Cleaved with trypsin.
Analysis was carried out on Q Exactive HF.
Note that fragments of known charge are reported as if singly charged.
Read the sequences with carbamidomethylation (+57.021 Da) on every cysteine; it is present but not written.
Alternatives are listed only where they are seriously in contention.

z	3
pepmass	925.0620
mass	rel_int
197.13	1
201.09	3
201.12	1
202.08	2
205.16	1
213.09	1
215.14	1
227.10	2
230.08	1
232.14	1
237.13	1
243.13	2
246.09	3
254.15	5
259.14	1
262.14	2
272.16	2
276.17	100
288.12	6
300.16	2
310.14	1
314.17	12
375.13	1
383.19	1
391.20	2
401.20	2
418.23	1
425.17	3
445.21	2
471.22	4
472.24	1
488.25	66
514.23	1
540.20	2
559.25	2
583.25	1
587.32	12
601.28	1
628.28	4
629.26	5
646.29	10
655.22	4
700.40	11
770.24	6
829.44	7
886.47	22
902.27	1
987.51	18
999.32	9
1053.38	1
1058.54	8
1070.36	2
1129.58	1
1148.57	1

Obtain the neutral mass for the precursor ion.
Applying (m/z − 1.00728) × 3 yields 2772.164 Da.

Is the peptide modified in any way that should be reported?
No, none.

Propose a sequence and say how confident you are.
* LAEMNSPPDDDDDGGDAATGELVPDTR (0.99)

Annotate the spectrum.
y(2) 276.17; y(3) 391.20; y(4) 488.25; y(5) 587.32; y(6) 700.40; y(7) 829.44; y(8) 886.47; y(9) 987.51; y(11) 1129.58; b(3) 314.17; b(4) 445.21; b(5) 559.25; b(6) 646.29; y(2)-17 259.14; y(4)-17 471.22; b(6)-18 628.28; b(6)-17 629.26; int VP 197.13; int AE 201.09; int NS 202.08; int PD 213.09; int EL-28 215.14; int DGG 230.08; int EL 243.13; int MN 246.09; int TGE 288.12; int GEL 300.16; int PPD 310.14; int EMN 375.13; int PPDD 425.17; int PPDDD 540.20; int PPDDDD 655.22

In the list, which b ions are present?
b3, b4, b5 and b6.

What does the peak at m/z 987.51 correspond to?
That's y(9) at m/z 987.51, in other words the last 9 residues (TGELVPDTR), charge 1+.

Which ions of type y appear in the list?
y2, y3, y4, y5, y6, y7, y8, y9 and y11.

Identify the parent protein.
Uncharacterized protein (SMACR_07382, A0A8S8ZNN9), residues 185 to 211.